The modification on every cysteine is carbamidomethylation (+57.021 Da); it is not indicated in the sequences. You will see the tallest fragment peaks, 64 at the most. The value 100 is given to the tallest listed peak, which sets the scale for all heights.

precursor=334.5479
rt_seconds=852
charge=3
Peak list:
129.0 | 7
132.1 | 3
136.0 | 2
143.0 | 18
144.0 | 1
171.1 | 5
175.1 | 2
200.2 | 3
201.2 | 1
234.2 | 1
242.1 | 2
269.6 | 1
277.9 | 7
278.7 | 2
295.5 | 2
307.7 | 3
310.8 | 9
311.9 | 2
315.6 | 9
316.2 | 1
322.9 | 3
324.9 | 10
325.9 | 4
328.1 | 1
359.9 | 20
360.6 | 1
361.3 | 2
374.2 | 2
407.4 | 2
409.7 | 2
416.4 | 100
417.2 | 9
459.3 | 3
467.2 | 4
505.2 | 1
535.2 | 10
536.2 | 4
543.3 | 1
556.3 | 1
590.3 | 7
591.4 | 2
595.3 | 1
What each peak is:
416.4	y7 2+
359.9	y6 2+
143.0	a2
315.6	y8 3+
590.3	y5
171.1	b2
459.3	y4
591.4	y5 isotope
Interpretation: GLLKMVGKR
Probability correct: 99%
Formula: C44H84N14O10S; Matched intensity: 60%; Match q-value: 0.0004; Source protein: Small ribosomal subunit protein uS15 (rpsO, P21473); Residues: 55-63; Organism: Bacillus subtilis; Observed mass: 1000.622 Da

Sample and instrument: The material is from Bacillus subtilis subsp. subtilis str. 168. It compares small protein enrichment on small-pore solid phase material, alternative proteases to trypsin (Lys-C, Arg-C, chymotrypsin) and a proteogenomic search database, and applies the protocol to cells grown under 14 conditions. Sample details: strain: 168 trp+; material: cells (intracellular proteins); extract: Arg-C digest; method: LTQ Orbitrap Elite, CID. The proteins were cleaved with trypsin. Precursor fragmentation: CID. Fragment tolerance: 0.5 m/z.